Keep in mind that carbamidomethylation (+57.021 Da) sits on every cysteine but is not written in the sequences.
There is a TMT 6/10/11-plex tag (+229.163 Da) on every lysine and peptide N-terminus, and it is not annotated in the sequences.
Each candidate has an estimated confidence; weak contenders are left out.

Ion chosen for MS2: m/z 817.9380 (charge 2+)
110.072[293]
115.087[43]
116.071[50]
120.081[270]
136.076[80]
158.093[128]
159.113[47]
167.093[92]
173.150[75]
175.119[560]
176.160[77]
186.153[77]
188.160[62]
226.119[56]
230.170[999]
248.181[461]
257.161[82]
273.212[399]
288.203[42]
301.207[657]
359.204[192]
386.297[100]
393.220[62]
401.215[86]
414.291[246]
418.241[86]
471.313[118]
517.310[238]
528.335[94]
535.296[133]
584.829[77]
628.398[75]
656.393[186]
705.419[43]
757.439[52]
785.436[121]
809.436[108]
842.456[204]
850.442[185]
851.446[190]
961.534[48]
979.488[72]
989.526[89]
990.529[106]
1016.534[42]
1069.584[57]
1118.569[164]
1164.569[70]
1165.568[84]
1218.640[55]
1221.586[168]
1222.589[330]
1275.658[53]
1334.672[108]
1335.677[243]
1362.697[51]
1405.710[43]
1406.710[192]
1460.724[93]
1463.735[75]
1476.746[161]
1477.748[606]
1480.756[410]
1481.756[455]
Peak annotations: y_1 at 175.119 | y_4 at 418.241 | y_5 at 517.310 | y_8 at 850.442 | y_9 at 979.488 | y_11 at 1164.569 | y_12 at 1221.586 | y_13 at 1334.672 | b_1 at 301.207 | b_2 at 414.291 | b_3 at 471.313 | b_4 at 528.335 | b_5 at 656.393 | b_6 at 785.436 | b_7 at 842.456 | b_8 at 989.526 | b_9 at 1118.569 | y_1-NH3 at 158.093 | y_2-NH3 at 257.161 | y_4-NH3 at 401.215 | a_1 at 273.212 | a_2 at 386.297 | a_5 at 628.398 | a_6 at 757.439 | a_8 at 961.534 | Imm-F at 120.081 | intact tag at 230.170 | y_8 13C at 851.446 | b_8 13C at 990.529 | y_11 13C at 1165.568
First choice: ALGGQEGFEVGSVR
Reliability: 0.99
Other candidates: none close
Modifications: only the fixed ones | Formula: C68[13C]4H116N19[15N]O23 | Calculated mass: 1633.8627 Da | Precursor error: -0.8 ppm | Share of listed intensity explained: 55% | Cleavages seen: 11 of 13 | Measured neutral mass: 1633.861 Da

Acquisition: Organism: Synechococcus elongatus PCC 7942 = FACHB-805. Sample details: strain: PCC 7942; method: TMT labelling, nanoLC-MS/MS Q Exactive HF-X, HCD DDA; mixed conditions: uninduced, 2 h induced, 4 h induced degron system (3 replicates each). Cleaved with trypsin.